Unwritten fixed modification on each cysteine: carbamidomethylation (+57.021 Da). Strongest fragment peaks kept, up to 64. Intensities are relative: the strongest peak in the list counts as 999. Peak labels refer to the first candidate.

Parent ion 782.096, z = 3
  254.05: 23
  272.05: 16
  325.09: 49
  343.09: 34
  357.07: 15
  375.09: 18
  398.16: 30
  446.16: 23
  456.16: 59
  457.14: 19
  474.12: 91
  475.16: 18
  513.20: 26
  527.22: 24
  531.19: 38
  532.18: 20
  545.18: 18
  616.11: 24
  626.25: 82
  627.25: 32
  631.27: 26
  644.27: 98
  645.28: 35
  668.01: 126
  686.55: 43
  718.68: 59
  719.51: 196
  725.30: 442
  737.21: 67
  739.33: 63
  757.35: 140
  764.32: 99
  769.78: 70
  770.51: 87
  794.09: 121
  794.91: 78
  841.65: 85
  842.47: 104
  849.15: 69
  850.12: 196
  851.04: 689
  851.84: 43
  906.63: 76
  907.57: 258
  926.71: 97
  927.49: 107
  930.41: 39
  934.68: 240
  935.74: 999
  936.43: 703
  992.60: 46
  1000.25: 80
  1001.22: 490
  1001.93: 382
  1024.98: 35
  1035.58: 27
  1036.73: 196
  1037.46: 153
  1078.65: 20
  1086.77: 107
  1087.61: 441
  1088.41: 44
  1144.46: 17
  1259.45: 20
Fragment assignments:
631.27,y5+
930.41,y8+ +LSV
737.21,y13++
851.04,y15++ +LN
907.57,y16++ +I
935.74,y17++ +G
1001.22,y18++ +M
668.01,y18+++
1037.46,y19++ +A
1087.61,y20++ +T
725.30,y20+++
272.05,b3+ +AVT
343.09,b4+ +A
474.12,b5+ +M
531.19,b6+ +G
644.27,b7+ +I
757.35,b8+ +L
764.32,b15++
992.60,y18-H2O++
1078.65,y20-H2O++
719.51,y20-H2O+++
254.05,b3-H2O+
325.09,b4-H2O+
456.16,b5-H2O+
513.20,b6-H2O+
626.25,b7-H2O+
739.33,b8-H2O+
446.16,a5+
842.47,y15-NH3++ or y15-H2O++
927.49,y17-NH3++ or y17-H2O++
457.14,b5-H2O+ isotope
475.16,b5+ isotope
627.25,b7-H2O+ isotope
645.28,b7+ isotope
Potential peptides:
- AVTAMGILNTIDTLLSVVEDHK(+4), 0.99
Calculated mass: 2343.2658 Da
Intensity explained: 63%
Bonds covered: 11 of 21
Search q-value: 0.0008
Protein match: Importin-7 (IPO7, O95373)
Protein positions: 605-626
Precursor neutral mass: 2343.266 Da
Residues the ladder does not order: A1-V2, T10-L14, S16-V17, V18-K22

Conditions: Sample species: Homo sapiens. Sample details: strain: 293T; material: cell lysate; extract: streptavidin affinity purification. The protein sample was treated with trypsin for digestion. The instrument was LTQ Orbitrap Velos. Low-resolution MS/MS; allow 0.5 m/z on fragment masses.